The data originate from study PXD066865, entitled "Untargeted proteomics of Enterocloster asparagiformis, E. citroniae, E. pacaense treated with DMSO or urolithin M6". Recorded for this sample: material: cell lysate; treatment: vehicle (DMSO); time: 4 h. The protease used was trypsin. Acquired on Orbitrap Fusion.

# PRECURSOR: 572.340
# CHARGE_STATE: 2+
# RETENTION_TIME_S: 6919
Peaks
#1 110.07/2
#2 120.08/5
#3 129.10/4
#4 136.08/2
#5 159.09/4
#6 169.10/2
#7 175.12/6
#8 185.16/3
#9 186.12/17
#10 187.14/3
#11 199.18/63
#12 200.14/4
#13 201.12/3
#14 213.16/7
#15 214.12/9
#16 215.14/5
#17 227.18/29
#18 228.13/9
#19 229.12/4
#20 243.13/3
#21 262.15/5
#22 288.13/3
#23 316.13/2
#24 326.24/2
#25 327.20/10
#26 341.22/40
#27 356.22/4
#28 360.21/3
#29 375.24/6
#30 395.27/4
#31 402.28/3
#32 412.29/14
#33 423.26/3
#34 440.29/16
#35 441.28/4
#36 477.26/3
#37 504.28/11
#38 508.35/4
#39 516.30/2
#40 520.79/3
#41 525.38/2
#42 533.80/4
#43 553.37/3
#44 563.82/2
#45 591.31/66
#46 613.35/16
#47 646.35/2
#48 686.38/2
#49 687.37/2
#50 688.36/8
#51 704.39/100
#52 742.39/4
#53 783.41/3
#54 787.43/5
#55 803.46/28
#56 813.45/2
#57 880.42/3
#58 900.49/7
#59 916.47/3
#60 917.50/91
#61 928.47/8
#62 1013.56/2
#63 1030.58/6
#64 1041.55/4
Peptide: LLNVLSELSR
ID confidence: 99%
Modifications: none
Molecular formula: C50H90N14O16
Calculated mass: 1142.6659 Da
Share of listed intensity explained: 82%
Cleavages seen: 9 of 9
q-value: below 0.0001
Order taken from the database: none
Matched peaks: y1+ at 175.12, int. VL-CO at 185.16, int. NV-CO at 186.12, a2+ at 199.18, int. LN-CO at 200.14, int. LS at 201.12, int. VL at 213.16, int. NV at 214.12, int. EL-CO at 215.14, b2+ at 227.18, int. LN at 228.13, int. EL at 243.13, y2+ at 262.15, int. LNV at 327.20, b3+ at 341.22, y3+ at 375.24, a4+ at 412.29, b4-NH3+ at 423.26, b4+ at 440.29, y4+ at 504.28, b5+ at 553.37, precursor-NH3++ at 563.82, y5+ at 591.31, y6-H2O+ at 686.38, y6-NH3+ at 687.37, y6+ at 704.39, y7+ at 803.46, y8-NH3+ at 900.49, y8+ at 917.50, y9-NH3+ at 1013.56, y9+ at 1030.58